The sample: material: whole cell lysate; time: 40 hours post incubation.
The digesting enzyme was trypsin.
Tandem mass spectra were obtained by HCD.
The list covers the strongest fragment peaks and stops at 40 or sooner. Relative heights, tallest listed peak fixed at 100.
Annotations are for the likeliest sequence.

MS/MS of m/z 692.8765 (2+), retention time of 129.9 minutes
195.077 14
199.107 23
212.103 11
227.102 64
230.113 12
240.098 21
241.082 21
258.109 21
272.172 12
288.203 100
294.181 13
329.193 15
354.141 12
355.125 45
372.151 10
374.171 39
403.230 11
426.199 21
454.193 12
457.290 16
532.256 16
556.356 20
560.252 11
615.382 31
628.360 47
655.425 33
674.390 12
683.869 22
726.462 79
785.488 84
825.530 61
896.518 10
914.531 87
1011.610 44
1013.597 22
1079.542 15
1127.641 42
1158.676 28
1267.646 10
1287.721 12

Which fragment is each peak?
288.20 → y2
914.53 → y8
785.49 → y7
355.13 → b3-NH3
1127.64 → y10
615.38 → y5
683.87 → precursor-H2O++
1013.60 → y9
258.11 → b2
241.08 → b2-NH3
240.10 → b2-H2O
1079.54 → b10-H2O
454.19 → b4-NH3
354.14 → b3-H2O
230.11 → a2
403.23 → y3
372.15 → b3
896.52 → y8-H2O

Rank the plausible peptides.
QENVEGIIVDLR
Confidence in the match: confident, 99%

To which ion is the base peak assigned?
The annotation at m/z 288.203 is y2, which stands for the last 2 residues (LR), charge 1+.

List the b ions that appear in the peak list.
b2 and b3.